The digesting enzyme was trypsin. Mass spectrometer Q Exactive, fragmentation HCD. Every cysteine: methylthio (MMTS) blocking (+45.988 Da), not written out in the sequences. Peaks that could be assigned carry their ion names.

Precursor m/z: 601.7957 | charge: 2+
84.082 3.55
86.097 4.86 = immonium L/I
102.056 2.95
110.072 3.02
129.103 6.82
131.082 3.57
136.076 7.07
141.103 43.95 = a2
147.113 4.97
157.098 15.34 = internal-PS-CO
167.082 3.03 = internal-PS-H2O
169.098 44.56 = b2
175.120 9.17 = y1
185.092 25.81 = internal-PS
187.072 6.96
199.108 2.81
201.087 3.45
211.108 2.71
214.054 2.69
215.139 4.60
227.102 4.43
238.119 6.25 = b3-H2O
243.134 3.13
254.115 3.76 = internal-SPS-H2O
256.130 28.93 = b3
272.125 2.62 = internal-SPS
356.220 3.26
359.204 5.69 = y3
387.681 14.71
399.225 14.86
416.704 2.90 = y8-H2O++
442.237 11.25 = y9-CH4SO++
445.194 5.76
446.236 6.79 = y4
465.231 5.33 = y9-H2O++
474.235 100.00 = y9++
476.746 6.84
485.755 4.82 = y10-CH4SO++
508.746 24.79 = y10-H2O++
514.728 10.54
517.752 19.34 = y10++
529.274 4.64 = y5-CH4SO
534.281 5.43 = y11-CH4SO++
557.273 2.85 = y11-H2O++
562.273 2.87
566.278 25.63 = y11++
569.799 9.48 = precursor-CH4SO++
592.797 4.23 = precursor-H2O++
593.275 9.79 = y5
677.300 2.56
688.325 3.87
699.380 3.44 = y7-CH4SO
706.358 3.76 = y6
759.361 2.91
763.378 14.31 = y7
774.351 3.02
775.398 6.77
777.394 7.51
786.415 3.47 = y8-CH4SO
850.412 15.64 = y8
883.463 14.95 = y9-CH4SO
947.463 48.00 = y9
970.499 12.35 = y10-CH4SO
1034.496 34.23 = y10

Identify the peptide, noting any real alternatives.
APSPSGLM(ox)SPSR
Estimated probability: 0.99

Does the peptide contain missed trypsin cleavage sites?
None present.

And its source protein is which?
Calmodulin-regulated spectrin-associated protein 3 (CAMSAP3, Q9P1Y5), residues 1072 to 1083.